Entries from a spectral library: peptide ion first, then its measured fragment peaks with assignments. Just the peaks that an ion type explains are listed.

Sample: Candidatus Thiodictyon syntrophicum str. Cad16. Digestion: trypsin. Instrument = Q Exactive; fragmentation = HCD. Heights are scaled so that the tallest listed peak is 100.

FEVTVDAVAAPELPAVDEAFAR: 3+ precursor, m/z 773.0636
120.081, 9 <immonium F>
141.102, 7 <int AP-CO>
169.097, 14 <int AP>
173.128, 2 <int VT-CO>
175.119, 4 <y1>
199.108, 9 <int PE-CO>
201.123, 2 <int VT>
227.103, 41 <int PE>
249.124, 9 <a2>
268.166, 3 <int PAV>
277.118, 19 <b2>
286.139, 4 <int VDA>
298.139, 6 <int APE>
316.114, 2 <int DEA>
340.186, 15 <int PEL>
357.176, 3 <int DAVA>
369.177, 5 <int AAPE>
376.185, 6 <b3>
383.192, 4 <int PAVD>
387.188, 3 <int TVDA>
411.224, 4 <int APEL>
459.224, 5 <b4-H2O>
464.261, 7 <y4>
488.249, 24 <y9 2+>
544.792, 4 <y10 2+>
558.293, 4 <b5-H2O>
593.304, 18 <y5>
657.839, 4 <y12 2+>
708.330, 16 <y6>
744.355, 7 <b7-H2O>
762.367, 10 <b7>
807.398, 13 <y7>
843.425, 5 <b8-H2O>
861.432, 2 <b8>
878.437, 13 <y8>
914.458, 3 <b9-H2O>
932.470, 5 <b9>
958.470, 3 <y9-NH3>
975.490, 100 <y9>
985.501, 4 <b10-H2O>
1003.515, 2 <b10>
1088.574, 8 <y10>
1217.620, 3 <y11>
1314.671, 27 <y12>
1385.708, 4 <y13>
1456.743, 1 <y14>
Probability correct: 0.99

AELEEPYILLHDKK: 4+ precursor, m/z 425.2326
129.102, 40 <y1-H2O>
130.086, 16 <y1-NH3>
136.075, 100 <immonium Y>
147.113, 27 <y1>
173.092, 56 <a2>
187.107, 28 <y3-NH3 2+>
201.086, 88 <b2>
257.196, 9 <y2-H2O>
275.206, 36 <y2>
314.170, 33 <b3>
364.233, 14 <int LLH>
366.176, 15 <int LHD>
372.176, 12 <int ELE>
374.206, 13 <int PYI>
376.225, 14 <y9 3+>
377.232, 14 <y6 2+>
381.187, 13 <int HDK>
390.234, 27 <y3>
415.216, 8 <a4>
433.775, 31 <y7 2+>
443.214, 12 <b4>
479.260, 16 <int LLHD>
527.293, 36 <y4>
563.833, 32 <y9 2+>
640.375, 44 <y5>
753.459, 54 <y6>
866.545, 15 <y7>
Probability correct: 0.99